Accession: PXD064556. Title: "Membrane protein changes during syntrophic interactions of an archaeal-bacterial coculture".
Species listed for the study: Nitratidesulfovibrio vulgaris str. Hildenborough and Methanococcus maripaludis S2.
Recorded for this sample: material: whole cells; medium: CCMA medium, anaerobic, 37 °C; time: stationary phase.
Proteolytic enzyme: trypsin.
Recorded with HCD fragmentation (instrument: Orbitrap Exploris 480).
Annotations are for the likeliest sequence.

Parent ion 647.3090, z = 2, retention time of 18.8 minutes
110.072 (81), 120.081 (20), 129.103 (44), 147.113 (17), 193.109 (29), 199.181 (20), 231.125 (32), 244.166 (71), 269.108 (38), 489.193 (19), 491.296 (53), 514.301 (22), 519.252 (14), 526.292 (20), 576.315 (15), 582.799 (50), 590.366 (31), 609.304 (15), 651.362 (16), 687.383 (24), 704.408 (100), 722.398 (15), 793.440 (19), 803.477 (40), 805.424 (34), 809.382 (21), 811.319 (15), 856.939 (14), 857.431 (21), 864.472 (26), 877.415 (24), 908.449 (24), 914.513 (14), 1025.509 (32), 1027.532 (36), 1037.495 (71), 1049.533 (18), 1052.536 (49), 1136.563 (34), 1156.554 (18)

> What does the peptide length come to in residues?
Peptide length = 11 residues.

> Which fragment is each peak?
110.072: Imm-H | 120.081: Imm-F | 129.103: y1-18 | 147.113: y1 | 269.108: b2 | 489.193: b4 | 609.304: y5 | 805.424: y7 | 1025.509: y9 | 1156.554: y10

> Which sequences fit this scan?
HMGYPVFNSNK (prob. 99%)
Further peaks fit a co-eluting peptide: LLSNHDEVEVVNVTSRK/3 at m/z 647.02, with 491.296: y4 | 590.366: y5 | 704.408: y6 | 803.477: y7 | 809.382: b7 | 908.449: b8 | 1037.495: b9 | 1136.563: b10